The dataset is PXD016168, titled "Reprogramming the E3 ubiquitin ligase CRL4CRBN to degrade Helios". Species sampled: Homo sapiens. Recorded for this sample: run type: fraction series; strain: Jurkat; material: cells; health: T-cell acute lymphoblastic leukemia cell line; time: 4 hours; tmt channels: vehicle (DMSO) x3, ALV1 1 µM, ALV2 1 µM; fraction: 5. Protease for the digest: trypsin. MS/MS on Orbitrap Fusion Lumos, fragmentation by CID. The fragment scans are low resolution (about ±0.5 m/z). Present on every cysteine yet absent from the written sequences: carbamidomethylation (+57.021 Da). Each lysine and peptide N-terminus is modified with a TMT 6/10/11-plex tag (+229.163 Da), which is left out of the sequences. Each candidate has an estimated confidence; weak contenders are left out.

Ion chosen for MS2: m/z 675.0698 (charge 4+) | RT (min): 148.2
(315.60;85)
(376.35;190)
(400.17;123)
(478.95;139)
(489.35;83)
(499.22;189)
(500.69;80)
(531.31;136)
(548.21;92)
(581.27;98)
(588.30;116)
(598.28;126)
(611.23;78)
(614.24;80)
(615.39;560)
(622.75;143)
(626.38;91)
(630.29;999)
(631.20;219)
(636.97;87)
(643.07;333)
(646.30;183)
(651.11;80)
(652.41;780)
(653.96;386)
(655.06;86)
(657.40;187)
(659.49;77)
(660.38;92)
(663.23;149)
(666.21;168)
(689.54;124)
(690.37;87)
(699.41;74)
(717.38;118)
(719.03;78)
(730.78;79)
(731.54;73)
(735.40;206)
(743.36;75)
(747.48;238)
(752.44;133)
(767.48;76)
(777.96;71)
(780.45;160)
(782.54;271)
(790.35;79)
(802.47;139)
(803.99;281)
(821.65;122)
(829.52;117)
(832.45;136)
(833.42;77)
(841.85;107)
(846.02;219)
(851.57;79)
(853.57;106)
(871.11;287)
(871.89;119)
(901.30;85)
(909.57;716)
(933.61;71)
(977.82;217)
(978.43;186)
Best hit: DSVWDCVIFHDVDHLPENDR
Reliability: 99%
PTMs: only the fixed ones
Molecular formula: C115[13C]4H174N31[15N]O38S
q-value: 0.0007
Source protein: Beta-1,4-galactosyltransferase 6 (B4GALT6, Q9UBX8)
Location: 218-237
Species: Homo sapiens
Residues the ladder does not order: D1-V3, F9-D11, V12-D13, P16-R20
Fragment assignments:
(315.60;85) "?"
(376.35;190) "?"
(400.17;123) "?"
(478.95;139) "?"
(489.35;83) "?"
(499.22;189) "?"
(500.69;80) "?"
(531.31;136) "b3"
(548.21;92) "?"
(581.27;98) "?"
(588.30;116) "?"
(598.28;126) "?"
(611.23;78) "?"
(614.24;80) "?"
(615.39;560) "?"
(622.75;143) "?"
(626.38;91) "?"
(630.29;999) "y5"
(631.20;219) "y5 isotope"
(636.97;87) "?"
(643.07;333) "?"
(646.30;183) "?"
(651.11;80) "?"
(652.41;780) "b14+++"
(653.96;386) "?"
(655.06;86) "?"
(657.40;187) "?"
(659.49;77) "?"
(660.38;92) "?"
(663.23;149) "?"
(666.21;168) "?"
(689.54;124) "?"
(690.37;87) "?"
(699.41;74) "b4-H2O"
(717.38;118) "b4"
(719.03;78) "?"
(730.78;79) "?"
(731.54;73) "?"
(735.40;206) "?"
(743.36;75) "y6"
(747.48;238) "y12++"
(752.44;133) "?"
(767.48;76) "?"
(777.96;71) "?"
(780.45;160) "?"
(782.54;271) "?"
(790.35;79) "?"
(802.47;139) "b11++"
(803.99;281) "y13++"
(821.65;122) "?"
(829.52;117) "?"
(832.45;136) "b5"
(833.42;77) "b5 isotope"
(841.85;107) "?"
(846.02;219) "?"
(851.57;79) "?"
(853.57;106) "y14++"
(871.11;287) "?"
(871.89;119) "?"
(901.30;85) "?"
(909.57;716) "b13++"
(933.61;71) "y15++"
(977.82;217) "?"
(978.43;186) "y8-NH3 or b14++"